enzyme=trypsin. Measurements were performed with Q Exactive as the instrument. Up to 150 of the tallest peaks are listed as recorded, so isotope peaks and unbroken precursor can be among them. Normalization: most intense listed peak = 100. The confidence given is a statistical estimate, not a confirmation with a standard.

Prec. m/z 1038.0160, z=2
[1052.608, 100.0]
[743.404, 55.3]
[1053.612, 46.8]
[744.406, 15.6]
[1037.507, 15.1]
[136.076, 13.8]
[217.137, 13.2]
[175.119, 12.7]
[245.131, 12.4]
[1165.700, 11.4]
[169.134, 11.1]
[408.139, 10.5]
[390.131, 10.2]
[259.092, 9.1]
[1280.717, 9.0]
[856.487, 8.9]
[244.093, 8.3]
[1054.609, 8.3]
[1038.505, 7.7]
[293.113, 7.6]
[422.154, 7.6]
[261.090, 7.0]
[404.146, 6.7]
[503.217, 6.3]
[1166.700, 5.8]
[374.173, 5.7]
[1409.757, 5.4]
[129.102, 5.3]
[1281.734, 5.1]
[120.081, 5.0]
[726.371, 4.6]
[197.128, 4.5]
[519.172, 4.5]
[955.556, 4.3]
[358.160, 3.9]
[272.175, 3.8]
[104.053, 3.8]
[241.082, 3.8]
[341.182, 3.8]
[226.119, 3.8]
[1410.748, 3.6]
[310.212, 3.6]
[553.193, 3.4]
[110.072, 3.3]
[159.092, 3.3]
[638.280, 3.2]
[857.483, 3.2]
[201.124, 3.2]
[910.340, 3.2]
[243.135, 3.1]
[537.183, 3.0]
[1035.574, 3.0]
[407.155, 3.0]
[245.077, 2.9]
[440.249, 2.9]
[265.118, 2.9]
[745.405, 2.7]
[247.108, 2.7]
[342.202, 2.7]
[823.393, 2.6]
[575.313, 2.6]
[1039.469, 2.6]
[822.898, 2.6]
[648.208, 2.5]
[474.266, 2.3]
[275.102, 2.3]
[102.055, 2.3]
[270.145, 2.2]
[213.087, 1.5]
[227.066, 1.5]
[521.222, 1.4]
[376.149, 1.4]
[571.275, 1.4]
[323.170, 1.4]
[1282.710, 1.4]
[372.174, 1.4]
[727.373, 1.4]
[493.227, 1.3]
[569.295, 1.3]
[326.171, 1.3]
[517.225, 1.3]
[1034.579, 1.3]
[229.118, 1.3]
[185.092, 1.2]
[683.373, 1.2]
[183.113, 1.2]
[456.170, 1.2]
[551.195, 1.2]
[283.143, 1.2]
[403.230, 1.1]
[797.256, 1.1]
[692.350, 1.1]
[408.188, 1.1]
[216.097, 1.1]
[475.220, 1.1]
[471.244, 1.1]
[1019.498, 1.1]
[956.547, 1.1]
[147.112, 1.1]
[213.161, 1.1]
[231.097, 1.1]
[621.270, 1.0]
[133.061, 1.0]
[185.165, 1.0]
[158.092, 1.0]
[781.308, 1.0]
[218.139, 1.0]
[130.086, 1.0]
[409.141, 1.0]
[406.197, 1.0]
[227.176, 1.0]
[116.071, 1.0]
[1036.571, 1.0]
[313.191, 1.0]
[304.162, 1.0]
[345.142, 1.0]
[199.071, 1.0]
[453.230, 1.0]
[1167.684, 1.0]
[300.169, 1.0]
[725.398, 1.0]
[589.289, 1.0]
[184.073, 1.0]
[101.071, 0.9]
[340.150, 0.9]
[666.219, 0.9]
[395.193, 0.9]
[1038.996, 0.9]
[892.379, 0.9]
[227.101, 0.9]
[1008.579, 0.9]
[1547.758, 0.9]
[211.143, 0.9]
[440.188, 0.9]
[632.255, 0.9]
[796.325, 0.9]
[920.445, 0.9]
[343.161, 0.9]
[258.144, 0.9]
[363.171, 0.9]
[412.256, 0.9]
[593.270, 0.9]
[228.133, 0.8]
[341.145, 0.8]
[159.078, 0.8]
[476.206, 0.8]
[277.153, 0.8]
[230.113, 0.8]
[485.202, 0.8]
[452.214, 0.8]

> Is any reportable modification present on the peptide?
None to report.

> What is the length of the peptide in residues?
18 residues.

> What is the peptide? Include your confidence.
LMEEYEDLPVIPATAVER (0.99)

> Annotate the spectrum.
102.055 imm E; 104.053 imm M; 136.076 imm Y; 158.092 y1-NH3+; 169.134 internal PV-CO; 175.119 y1+; 185.165 internal VI-CO; 197.128 internal PV; 201.124 internal DL-CO; 211.143 internal LP; 213.161 internal VI; 217.137 a2+; 218.139 a2+ iso1; 227.066 internal ED-H2O; 229.118 internal DL; 231.097 internal EE-CO; 241.082 internal EE-H2O; 245.077 internal ED; 245.131 b2+; 259.092 internal EE; 261.090 internal ME; 265.118 internal EY-CO; 270.145 internal PAT; 275.102 internal EY-H2O; 293.113 internal EY; 304.162 y2+; 310.212 internal LPV; 326.171 internal DLP; 340.150 internal EDL-H2O; 341.182 internal PATA; 358.160 internal EDL; 374.173 b3+; 390.131 internal MEE; 403.230 y3+; 404.146 internal EEY-H2O; 408.139 internal YED; 409.141 internal YED iso1; 422.154 internal EEY; 440.249 internal PATAV; 474.266 y4+; 475.220 a4+; 485.202 b4-H2O+; 503.217 b4+; 521.222 internal YEDL; 537.183 internal EYED; 551.195 internal EEYE; 553.193 internal MEEY; 569.295 internal PATAVE; 575.313 y5+; 725.398 y7-H2O+; 726.371 y7-NH3+; 727.373 y7-NH3+ iso1; 743.404 y7+; 744.406 y7+ iso1; 745.405 y7+ iso2; 856.487 y8+; 857.483 y8+ iso1; 910.340 b7+; 955.556 y9+; 1035.574 y10-NH3+; 1036.571 y10-NH3+ iso1; 1052.608 y10+; 1053.612 y10+ iso1; 1054.609 y10+ iso2; 1165.700 y11+; 1166.700 y11+ iso1; 1280.717 y12+; 1409.757 y13+; 1410.748 y13+ iso1

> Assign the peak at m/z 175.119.
m/z 175.119, ion y1+, the last residue (R), charge 1+.

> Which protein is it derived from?
Small ribosomal subunit protein uS9m (mrp-9, Q7S7R6), residues 101 to 118.